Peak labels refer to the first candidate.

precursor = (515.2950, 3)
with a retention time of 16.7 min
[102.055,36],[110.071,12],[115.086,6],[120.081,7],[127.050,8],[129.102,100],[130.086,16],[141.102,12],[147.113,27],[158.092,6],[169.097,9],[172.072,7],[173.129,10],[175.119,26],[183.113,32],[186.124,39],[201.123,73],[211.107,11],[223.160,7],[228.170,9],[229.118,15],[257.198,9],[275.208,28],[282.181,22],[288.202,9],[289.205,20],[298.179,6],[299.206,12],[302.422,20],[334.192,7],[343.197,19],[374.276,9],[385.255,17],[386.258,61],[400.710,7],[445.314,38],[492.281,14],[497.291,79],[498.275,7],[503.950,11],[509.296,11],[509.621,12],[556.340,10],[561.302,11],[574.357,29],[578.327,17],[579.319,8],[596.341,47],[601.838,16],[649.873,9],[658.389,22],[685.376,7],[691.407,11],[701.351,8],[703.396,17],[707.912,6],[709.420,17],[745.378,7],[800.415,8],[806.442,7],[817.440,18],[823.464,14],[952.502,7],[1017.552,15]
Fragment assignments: 147.113 is y1, 275.208 is y2, 374.276 is y3, 445.314 is y4, 223.160 is y4²⁺, 574.357 is y5, 703.396 is y6, 817.440 is y7, 1017.552 is y9, 601.838 is y10²⁺, 658.389 is y11²⁺, 707.912 is y12²⁺, 229.118 is b2, 129.102 is y1-H2O, 130.086 is y1-NH3, 257.198 is y2-H2O, 556.340 is y5-H2O, 685.376 is y6-H2O, 343.197 is y6-H2O²⁺, 800.415 is y7-NH3, 400.710 is y7-NH3²⁺, 649.873 is y11-NH3²⁺, 211.107 is b2-H2O, 596.341 is b5-H2O, 709.420 is b6-H2O, 823.464 is b7-H2O, 952.502 is b8-H2O, 102.055 is a1, 201.123 is a2, 509.296 is precursor-H2O³⁺, 509.621 is precursor-NH3³⁺, 228.170 is int. VK, 299.206 is int. LK(cam)
Interpretation: EVLK(cam)SLNEEAVKK
Probability correct: 90%
Monoisotopic mass: 1542.8617 Da
Error: +0.9 ppm
Intensity explained: 57%
Bond coverage: 11 of 12
Protein match: Alpha-2-macroglobulin (A2M, P01023)
Species: Homo sapiens
Order not fixed by the main ion series: S5-L6

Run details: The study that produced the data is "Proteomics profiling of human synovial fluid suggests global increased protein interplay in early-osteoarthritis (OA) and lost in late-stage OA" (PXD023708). Sample origin: Homo sapiens. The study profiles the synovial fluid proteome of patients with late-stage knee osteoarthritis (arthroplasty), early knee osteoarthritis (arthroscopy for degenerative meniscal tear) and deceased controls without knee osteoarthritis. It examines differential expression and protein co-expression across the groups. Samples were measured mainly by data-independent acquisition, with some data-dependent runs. The proteins were cleaved with trypsin. Acquisition: HCD on Q Exactive HF-X.